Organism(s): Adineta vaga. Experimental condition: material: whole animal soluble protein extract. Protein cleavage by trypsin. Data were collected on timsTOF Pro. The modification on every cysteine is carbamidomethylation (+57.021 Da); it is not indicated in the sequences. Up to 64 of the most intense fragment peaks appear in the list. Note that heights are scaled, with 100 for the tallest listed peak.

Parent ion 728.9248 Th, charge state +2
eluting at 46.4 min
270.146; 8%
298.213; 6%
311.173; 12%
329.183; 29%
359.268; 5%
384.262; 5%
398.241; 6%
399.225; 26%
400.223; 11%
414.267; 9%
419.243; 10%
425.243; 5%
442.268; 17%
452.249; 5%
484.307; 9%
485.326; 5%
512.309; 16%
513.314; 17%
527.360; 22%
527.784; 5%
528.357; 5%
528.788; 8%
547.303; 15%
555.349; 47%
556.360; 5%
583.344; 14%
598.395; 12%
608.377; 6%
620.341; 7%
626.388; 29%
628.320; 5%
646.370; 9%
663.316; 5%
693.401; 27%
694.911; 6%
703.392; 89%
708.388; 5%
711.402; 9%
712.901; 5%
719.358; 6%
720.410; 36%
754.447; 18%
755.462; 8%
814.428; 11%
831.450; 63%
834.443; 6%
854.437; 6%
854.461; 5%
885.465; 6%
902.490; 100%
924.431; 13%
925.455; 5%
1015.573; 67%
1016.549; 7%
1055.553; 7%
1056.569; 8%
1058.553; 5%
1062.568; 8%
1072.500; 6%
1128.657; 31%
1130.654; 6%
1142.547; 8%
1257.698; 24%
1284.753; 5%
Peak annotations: 298.213 = internal LLA; 311.173 = b3-18; 329.183 = b3; 419.243 = y3; 425.243 = b4-17; 442.268 = b4; 547.303 = y4; 555.349 = b5; 598.395 = a6; 608.377 = b6-18; 626.388 = b6; 646.370 = y5; 693.401 = y12^2; 703.392 = y6; 720.410 = precursor-17^2; 754.447 = b7; 814.428 = y7-17; 831.450 = y7; 885.465 = y8-17; 902.490 = y8; 1015.573 = y9; 1128.657 = y10; 1257.698 = y11
Best match: AKELLAQGVQMIR (0.99)
Modifications: none; Mass error: +8.1 ppm; Share of listed intensity explained: 67%; Cleavages seen: 10 of 12; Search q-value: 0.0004; Neutral mass: 1455.835 Da; Order not shown by the fragments: M11-R13